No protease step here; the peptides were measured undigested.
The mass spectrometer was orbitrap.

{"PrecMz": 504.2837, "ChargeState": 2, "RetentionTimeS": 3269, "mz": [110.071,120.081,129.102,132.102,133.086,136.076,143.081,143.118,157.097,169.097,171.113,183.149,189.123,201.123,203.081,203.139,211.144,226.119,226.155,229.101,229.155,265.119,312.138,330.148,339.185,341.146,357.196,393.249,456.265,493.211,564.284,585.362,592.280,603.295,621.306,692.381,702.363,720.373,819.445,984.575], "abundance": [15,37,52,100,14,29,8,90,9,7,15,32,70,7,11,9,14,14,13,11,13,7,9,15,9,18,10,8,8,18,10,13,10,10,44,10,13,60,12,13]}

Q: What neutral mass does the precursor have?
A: (m/z − 1.00728) × 2 = 1006.553 Da.

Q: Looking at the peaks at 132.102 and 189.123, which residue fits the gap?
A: Gap of 57.021 observed, consistent with residue mass 57.021 for glycine (G).

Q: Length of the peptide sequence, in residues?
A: 9 residues.

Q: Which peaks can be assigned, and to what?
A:
m/z 132.102: y1 +I
m/z 189.123: y2 +G
m/z 226.155: b2 +KP
m/z 357.196: b3 +M
m/z 621.306: b5 +TY
m/z 720.373: b6 +V
m/z 819.445: b7 +V
m/z 171.113: y2-H2O
m/z 339.185: b3-H2O
m/z 603.295: b5-H2O
m/z 702.363: b6-H2O
m/z 692.381: a6
m/z 129.102: VG-CO internal
m/z 157.097: VG internal
m/z 229.101: PM internal
m/z 265.119: TY internal
m/z 312.138: PMT-H2O internal
m/z 330.148: PMT internal
m/z 493.211: PMTY internal
m/z 592.280: PMTYV internal
m/z 136.076: Imm-Y

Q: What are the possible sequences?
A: KPMTYVVGI
How sure: secure

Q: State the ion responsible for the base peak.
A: The ion observed at m/z 132.102 is y1. It represents the last residue (I), charge 1+.